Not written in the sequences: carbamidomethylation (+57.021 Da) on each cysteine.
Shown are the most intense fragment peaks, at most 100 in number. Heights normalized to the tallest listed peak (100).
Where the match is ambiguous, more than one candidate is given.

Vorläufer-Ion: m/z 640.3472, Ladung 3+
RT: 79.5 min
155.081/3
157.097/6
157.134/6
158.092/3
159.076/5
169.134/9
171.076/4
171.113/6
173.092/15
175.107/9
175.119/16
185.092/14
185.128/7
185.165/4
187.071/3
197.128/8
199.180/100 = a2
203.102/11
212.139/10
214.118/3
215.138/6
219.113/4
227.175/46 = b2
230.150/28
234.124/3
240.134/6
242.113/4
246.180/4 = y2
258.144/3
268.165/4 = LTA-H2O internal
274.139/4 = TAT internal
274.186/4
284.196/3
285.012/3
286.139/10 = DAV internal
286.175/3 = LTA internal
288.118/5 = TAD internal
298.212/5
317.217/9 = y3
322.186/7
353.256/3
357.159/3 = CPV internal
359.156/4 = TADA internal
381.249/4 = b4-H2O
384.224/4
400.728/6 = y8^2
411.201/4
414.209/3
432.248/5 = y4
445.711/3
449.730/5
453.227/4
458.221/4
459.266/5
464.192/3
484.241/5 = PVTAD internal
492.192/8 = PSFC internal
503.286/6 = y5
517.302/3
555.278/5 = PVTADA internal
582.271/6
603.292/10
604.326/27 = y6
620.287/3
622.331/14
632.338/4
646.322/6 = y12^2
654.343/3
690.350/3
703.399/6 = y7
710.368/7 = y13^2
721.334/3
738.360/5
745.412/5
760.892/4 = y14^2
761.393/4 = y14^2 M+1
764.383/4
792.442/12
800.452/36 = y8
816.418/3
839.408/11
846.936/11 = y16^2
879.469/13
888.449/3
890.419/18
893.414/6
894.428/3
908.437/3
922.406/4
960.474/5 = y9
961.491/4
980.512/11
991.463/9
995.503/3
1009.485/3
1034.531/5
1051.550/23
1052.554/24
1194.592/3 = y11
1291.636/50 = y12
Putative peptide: LLTATKPSFCPVTADAVK
Assignment confidence: 98%
Modifications: only the fixed ones; Bond coverage: 13 of 17; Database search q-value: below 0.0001; Protein: Metallo-beta-lactamase domain-containing protein (SPO1237, Q5LU21); Location: 379-396; Neutral mass: 1918.020 Da; Residues the ladder does not order: T3-A4, S8-F9, V17-K18
Looks chimeric with: ILATSGIYLNGR [z=2] - 175.119 = y1, 298.212 = b3, 459.266 = y4, 622.331 = y5, 879.469 = y8, 980.512 = y9, 1051.550 = y10

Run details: The study covers Alteromonas macleodii and Ruegeria pomeroyi DSS-3. Experimental condition: strain: DSS-3; material: cells; medium: acetate. Peptides were produced with trypsin as the protease. Acquisition was done on Orbitrap Fusion.